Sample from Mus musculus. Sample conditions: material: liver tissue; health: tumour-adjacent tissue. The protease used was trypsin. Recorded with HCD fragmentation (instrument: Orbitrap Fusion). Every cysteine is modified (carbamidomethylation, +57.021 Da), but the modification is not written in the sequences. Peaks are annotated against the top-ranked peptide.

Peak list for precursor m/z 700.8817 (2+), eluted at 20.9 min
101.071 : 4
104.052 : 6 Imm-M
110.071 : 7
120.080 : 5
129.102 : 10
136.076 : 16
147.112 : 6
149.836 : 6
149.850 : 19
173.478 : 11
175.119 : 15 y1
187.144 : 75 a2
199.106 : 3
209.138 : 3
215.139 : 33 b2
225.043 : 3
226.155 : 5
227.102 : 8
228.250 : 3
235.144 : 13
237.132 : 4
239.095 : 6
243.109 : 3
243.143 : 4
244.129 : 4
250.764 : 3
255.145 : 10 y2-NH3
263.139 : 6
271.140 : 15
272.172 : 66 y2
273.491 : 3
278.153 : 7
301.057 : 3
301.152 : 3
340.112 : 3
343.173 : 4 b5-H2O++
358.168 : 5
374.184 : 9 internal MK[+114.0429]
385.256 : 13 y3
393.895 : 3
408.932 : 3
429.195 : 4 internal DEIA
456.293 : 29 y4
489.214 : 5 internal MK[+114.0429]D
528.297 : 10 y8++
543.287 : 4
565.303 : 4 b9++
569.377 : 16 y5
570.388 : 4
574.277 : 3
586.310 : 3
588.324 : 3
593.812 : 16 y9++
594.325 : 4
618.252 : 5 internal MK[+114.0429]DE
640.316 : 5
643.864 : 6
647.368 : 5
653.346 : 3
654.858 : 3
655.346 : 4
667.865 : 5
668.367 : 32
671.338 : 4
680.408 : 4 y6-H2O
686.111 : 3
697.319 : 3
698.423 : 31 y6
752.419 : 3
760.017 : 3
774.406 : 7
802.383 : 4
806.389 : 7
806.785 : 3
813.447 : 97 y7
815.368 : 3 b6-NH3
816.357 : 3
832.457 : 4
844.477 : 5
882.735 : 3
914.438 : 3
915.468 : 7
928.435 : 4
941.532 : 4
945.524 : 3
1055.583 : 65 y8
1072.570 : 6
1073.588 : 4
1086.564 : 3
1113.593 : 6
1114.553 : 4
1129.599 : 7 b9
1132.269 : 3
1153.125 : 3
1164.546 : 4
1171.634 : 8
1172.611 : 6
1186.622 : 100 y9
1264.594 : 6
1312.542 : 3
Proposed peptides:
- TIMK[+114.0429]DEIAIPR, probability 99%
Precursor error: -0.3 ppm; Protein: Solute carrier family 22 (organic cation transporter), member 26 (Slc22a26, Q91WJ2); Protein positions: 322-332; Species: Mus musculus; Neutral mass: 1399.749 Da; Order not shown by the fragments: T1-I2